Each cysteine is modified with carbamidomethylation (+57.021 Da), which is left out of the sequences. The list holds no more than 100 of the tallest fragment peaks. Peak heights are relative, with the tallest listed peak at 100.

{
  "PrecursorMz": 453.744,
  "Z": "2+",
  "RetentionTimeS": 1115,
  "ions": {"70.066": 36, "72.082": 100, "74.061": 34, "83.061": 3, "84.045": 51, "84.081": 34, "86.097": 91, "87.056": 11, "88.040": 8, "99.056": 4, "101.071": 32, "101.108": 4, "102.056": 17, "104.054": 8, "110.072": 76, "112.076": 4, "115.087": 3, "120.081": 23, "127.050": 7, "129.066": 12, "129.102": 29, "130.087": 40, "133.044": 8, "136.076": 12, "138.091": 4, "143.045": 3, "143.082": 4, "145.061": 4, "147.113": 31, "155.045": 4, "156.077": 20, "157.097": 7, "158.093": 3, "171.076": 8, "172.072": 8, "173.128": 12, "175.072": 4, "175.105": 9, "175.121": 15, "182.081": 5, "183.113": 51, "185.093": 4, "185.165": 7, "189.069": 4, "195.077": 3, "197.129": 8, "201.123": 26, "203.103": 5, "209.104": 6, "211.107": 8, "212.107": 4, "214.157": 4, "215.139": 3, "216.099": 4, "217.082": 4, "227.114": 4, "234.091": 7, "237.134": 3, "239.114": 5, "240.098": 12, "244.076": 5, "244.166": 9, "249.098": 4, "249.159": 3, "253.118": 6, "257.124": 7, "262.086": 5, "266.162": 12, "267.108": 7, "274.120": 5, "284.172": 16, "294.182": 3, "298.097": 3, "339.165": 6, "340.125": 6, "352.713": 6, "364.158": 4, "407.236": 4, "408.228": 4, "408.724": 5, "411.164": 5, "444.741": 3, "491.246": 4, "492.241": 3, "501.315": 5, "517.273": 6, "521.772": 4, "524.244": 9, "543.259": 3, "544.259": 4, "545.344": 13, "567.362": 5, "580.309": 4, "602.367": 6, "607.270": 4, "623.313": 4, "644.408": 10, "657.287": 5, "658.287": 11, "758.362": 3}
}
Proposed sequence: ESGHLVHK
Confidence: highly likely
Calculated monoisotopic mass: 905.4719 Da
Matched intensity: 44%
Cleavages seen: 5 of 7
Observed mass: 905.473 Da
Residues the ladder does not order: E1-S2, G3-H4
Matched peaks: 72.082 (imm(V)), 84.045 (imm(E-H2O)), 84.081 (imm(K-NH3)), 86.097 (imm(L/I)), 101.108 (imm(K)), 102.056 (a1), 110.072 (imm(H)), 129.102 (y1-H2O), 130.087 (y1-NH3), 147.113 (y1), 217.082 (b2), 266.162 (y2-H2O), 284.172 (y2), 411.164 (b4), 444.741 (precursor-H2O++), 524.244 (b5), 623.313 (b6)

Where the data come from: The protein sample was treated with trypsin for digestion. Fragmentation by HCD.